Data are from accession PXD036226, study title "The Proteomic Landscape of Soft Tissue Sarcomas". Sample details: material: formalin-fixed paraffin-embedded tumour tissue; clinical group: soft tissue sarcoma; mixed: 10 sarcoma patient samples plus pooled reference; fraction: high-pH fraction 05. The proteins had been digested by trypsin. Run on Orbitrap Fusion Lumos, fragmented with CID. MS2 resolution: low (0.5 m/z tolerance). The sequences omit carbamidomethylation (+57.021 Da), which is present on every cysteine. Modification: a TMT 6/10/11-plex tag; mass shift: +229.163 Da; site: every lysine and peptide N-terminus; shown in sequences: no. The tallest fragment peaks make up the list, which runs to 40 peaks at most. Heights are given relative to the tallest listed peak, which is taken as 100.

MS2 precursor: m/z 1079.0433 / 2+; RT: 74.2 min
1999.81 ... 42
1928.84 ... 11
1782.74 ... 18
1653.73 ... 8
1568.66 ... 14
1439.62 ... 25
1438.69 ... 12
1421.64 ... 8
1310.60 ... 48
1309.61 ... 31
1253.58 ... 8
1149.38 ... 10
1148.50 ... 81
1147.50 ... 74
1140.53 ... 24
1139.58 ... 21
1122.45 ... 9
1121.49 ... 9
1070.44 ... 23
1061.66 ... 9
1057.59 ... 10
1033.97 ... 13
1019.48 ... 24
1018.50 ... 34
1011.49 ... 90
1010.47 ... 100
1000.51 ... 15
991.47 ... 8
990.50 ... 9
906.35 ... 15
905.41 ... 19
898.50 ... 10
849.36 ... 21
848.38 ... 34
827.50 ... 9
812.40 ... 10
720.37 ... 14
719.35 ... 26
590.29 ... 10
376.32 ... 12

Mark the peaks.
y1 +K	376.32
y4 +CFE	812.40
y6 +PT	1010.47
y7 +E	1139.58
y9 +GL	1309.61
y10 +E	1438.69
b3 +SCL	590.29
b4 +E	719.35
b5 +E	848.38
b6 +G	905.41
b7 +L	1018.50
b8 +E	1147.50
y7-H2O	1121.49
y7-NH3	1122.45
y10-NH3	1421.64
b7-H2O	1000.51
a7	990.50
b4 isotope	720.37
b5 isotope	849.36
b7 isotope	1019.48

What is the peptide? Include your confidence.
* SCLEEGLEPTCFEK [99%]

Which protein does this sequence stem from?
Flavin-containing monooxygenase 3 (FMO3, P31513), residues 20 to 33.

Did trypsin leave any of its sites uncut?
Zero.

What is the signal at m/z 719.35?
At m/z 719.35 the ion is b4, which denotes the first 4 residues (SCLE), charge 1+.

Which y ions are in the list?
y1, y4, y6, y7, y9 and y10.